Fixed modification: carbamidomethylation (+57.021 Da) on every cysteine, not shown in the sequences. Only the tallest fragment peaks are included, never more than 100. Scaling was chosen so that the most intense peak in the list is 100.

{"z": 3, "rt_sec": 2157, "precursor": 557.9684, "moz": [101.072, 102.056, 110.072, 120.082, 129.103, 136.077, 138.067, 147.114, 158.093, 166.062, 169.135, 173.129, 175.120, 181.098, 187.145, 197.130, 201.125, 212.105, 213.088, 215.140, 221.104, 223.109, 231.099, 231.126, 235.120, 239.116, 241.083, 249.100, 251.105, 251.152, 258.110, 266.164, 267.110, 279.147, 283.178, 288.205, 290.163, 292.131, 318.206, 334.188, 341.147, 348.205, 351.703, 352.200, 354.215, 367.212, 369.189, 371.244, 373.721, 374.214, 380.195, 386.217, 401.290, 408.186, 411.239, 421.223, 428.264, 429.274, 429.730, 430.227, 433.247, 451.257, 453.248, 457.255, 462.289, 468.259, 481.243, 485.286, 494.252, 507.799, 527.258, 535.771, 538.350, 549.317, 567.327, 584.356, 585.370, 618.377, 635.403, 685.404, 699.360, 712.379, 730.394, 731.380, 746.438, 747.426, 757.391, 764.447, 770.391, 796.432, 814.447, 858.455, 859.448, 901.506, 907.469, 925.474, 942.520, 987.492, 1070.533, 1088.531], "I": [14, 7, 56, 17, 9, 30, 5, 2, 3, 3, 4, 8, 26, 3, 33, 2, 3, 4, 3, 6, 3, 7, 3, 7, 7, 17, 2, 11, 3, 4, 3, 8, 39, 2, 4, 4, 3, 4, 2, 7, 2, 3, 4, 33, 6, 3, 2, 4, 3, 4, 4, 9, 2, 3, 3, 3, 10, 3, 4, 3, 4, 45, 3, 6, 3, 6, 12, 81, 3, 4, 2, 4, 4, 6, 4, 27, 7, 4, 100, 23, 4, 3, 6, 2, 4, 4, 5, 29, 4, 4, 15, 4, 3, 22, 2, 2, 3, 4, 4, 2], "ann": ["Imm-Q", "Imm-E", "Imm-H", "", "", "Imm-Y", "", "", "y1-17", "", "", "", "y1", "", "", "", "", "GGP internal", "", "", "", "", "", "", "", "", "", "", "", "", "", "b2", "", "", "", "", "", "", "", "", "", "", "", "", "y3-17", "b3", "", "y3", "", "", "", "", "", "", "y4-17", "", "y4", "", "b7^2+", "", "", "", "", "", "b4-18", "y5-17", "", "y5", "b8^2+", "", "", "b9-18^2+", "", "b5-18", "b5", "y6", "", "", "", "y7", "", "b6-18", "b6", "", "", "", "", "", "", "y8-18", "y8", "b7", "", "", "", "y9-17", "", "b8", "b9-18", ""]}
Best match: KHTLSYQETVGGPVR
Assignment confidence: 0.99
Chemical formula: C73H118N22O23; Theoretical neutral mass: 1670.8740 Da; Error: +5.6 ppm; Share of listed intensity explained: 39%; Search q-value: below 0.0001; Protein match: Succinate dehydrogenase [ubiquinone] flavoprotein subunit, mitochondrial (SDH12, Q5A1E8); Organism: Candida albicans; Precursor neutral mass: 1670.883 Da; Stretches of unproven order: K1-H2, L4-S5, P13-V14
Another precursor seems to contribute: TLHEPHILR [z=2] - b2 215.140; y2 288.205; b3 352.200; y3 401.290; b4 481.243; y4 538.350; y5 635.403; y6 764.447; y7 901.506

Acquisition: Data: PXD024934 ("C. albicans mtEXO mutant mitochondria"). The sample originates from Candida albicans. Sample details: material: isolated mitochondria; extract: FASP trypsin digest. Protease for the digest: trypsin. Fragment spectra were generated by HCD and measured on LTQ Orbitrap Elite.